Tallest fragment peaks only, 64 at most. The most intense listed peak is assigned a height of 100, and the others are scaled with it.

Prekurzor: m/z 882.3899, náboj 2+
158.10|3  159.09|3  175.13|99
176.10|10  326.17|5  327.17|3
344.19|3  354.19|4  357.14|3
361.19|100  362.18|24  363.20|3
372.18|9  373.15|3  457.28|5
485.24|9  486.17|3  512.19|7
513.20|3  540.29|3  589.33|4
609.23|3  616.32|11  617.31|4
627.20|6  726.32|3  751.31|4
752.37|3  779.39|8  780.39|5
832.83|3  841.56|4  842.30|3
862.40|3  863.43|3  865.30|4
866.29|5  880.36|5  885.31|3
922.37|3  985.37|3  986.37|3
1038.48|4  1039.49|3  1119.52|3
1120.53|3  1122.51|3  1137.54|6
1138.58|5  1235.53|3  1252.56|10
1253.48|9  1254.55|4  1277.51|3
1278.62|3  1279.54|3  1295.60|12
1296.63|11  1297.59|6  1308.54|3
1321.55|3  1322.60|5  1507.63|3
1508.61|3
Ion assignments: 175.13 (y1), 361.19 (y2), 512.19 (y3), 627.20 (y4), 726.32 (y5), 985.37 (y8), 1507.63 (y12), 372.18 (b4), 485.24 (b5), 616.32 (b6), 779.39 (b7), 880.36 (b8), 1038.48 (b10), 1137.54 (b11), 1252.56 (b12), 609.23 (y4-H2O), 866.29 (y7-H2O), 354.19 (b4-H2O), 862.40 (b8-H2O), 1119.52 (b11-H2O), 1235.53 (b12-NH3), 457.28 (a5), 362.18 (y2 isotope), 373.15 (b4 isotope), 486.17 (b5 isotope), 617.31 (b6 isotope), 986.37 (y8 isotope), 1253.48 (b12 isotope), 1508.61 (y12 isotope)
Assignment: KGADIMYTGTVDC[Trioxidation]WR
Confidence: 90%
Also possible: n/a
Molecular formula: C74H114N20O26S2
Intensity explained: 71%
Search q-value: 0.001
Precursor neutral mass: 1762.765 Da
Order taken from the database: K1-A3, G9-T10

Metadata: Species sampled: Homo sapiens. Experimental condition: material: skeletal muscle biopsy; clinical group: healthy (no neuromuscular disorder); extract: whole tissue protein lysate, tryptic digest. The digesting enzyme was trypsin. Instrument = Orbitrap Fusion Lumos; fragmentation = HCD. Expect fragment mass errors of up to 0.5 m/z.